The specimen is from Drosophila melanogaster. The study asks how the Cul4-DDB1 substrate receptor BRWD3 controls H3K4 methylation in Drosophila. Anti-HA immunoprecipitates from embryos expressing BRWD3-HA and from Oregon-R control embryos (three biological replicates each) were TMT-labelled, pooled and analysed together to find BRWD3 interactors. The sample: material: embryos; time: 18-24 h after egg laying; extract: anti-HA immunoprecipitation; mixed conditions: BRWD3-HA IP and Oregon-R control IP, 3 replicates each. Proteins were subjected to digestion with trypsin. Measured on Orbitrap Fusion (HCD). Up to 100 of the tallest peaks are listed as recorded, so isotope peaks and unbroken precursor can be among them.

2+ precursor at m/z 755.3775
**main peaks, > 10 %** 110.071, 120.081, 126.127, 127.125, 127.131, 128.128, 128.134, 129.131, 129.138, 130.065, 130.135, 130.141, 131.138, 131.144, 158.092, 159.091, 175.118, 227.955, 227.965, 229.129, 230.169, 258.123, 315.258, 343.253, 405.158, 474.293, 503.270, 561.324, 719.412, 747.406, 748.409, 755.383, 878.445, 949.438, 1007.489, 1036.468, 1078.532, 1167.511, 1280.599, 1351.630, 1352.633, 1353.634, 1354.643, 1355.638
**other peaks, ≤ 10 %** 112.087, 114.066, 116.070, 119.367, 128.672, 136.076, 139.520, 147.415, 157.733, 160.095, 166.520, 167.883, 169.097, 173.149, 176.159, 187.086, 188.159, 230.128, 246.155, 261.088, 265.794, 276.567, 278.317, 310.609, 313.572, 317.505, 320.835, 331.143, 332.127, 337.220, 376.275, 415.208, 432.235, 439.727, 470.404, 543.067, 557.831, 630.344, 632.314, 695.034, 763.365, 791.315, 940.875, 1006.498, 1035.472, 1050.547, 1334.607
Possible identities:
1. (tmt)-IMSWMQ(deam)AWAR, 99%
Modified residues: a TMT 6/10/11-plex tag on the N-terminus and deamidation on Q6
Mass error: -4.4 ppm
Explained intensity: 74%
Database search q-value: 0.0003
Measured neutral mass: 1508.740 Da
Stretches of unproven order: none
Assignments: [(175.118, "y1"), (246.155, "y2"), (432.235, "y3"), (503.270, "y4"), (632.314, "y5"), (763.365, "y6"), (949.438, "y7"), (1036.468, "y8"), (1167.511, "y9"), (343.253, "b1"), (474.293, "b2"), (561.324, "b3"), (747.406, "b4"), (878.445, "b5"), (1007.489, "b6"), (1078.532, "b7"), (158.092, "y1-NH3"), (229.129, "y2-NH3"), (415.208, "y3-NH3"), (315.258, "a1"), (719.412, "a4"), (755.383, "prec²⁺"), (230.128, "internal AW-CO"), (258.123, "internal AW"), (261.088, "internal MQ(deam)"), (332.127, "internal MQ(deam)A"), (405.158, "internal MSW"), (112.087, "imm R-NH3"), (159.091, "imm W"), (230.169, "cleaved tag"), (126.127, "reporter ion"), (127.125, "reporter ion"), (127.131, "reporter ion"), (128.128, "reporter ion"), (128.134, "reporter ion"), (129.131, "reporter ion"), (129.138, "reporter ion"), (130.135, "reporter ion"), (130.141, "reporter ion"), (131.138, "reporter ion"), (131.144, "reporter ion"), (160.095, "imm W+i"), (748.409, "b4+i")]